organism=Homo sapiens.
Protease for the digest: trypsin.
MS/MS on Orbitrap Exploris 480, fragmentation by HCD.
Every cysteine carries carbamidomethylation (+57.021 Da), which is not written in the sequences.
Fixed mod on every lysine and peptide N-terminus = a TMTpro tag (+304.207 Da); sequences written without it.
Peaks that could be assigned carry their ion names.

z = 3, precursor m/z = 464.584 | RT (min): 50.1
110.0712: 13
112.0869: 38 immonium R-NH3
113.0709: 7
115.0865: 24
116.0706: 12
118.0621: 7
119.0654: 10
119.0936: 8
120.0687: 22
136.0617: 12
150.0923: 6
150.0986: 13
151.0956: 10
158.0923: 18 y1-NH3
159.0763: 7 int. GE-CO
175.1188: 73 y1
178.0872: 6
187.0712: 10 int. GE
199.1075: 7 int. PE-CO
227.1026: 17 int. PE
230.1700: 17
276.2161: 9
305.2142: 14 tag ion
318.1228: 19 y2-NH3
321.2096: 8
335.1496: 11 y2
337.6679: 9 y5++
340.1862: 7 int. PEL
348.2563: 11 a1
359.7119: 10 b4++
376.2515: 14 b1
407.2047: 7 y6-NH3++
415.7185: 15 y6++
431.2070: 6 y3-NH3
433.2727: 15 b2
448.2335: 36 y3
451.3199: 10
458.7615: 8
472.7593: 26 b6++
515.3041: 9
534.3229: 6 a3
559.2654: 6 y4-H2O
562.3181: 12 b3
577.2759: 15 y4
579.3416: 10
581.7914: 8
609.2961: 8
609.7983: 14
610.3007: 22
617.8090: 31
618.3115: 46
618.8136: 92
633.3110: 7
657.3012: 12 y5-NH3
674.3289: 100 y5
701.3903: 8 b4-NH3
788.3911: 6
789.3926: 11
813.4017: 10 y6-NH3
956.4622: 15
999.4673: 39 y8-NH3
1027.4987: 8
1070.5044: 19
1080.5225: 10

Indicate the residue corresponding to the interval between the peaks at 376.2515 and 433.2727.
A residue mass of 57.0215, that of glycine (G), matches the observed gap of 57.0212.

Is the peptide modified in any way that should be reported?
None.

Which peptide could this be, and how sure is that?
AGERPELCR
Confidence: 0.99

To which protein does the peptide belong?
1-phosphatidylinositol 4,5-bisphosphate phosphodiesterase gamma-1 (PLCG1, P19174), residues 240 to 248.